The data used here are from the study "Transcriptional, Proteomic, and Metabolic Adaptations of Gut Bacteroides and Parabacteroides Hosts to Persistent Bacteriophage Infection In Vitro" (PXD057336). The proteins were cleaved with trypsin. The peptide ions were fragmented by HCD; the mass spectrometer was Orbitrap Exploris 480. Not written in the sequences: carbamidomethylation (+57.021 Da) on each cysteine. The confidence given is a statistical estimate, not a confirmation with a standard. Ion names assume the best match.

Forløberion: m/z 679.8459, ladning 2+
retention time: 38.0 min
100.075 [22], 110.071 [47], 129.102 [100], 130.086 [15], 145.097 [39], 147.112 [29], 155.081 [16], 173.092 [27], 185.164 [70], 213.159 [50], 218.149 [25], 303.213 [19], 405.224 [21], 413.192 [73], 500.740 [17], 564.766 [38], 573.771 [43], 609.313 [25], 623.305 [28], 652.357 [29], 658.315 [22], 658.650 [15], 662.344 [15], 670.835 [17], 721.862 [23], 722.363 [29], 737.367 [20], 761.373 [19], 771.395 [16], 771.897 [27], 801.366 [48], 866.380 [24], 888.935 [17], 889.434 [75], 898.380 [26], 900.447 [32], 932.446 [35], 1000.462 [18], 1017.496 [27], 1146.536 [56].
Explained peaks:
m/z 147.112: y1 +K
m/z 303.213: y2 +R
m/z 761.373: y6
m/z 889.434: y8 +GA
m/z 1017.496: y9 +Q
m/z 1146.536: y10 +E
m/z 573.771: y10 2+
m/z 623.305: y11 2+ +V
m/z 213.159: b2 +LV
m/z 129.102: y1-H2O
m/z 130.086: y1-NH3
m/z 1000.462: y9-NH3
m/z 500.740: y9-NH3 2+
m/z 564.766: y10-H2O 2+
m/z 185.164: a2
Interpretation: LVEQGADDIDRK
Conf.: 0.99
Formula: C56H95N17O22; Calculated monoisotopic mass: 1357.6838 Da; Explained intensity: 47%; Backbone bonds with an ion: 7 of 11; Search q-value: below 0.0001; Precursor neutral mass: 1357.677 Da; Order not fixed by the main ion series: G5-A6, D7-D10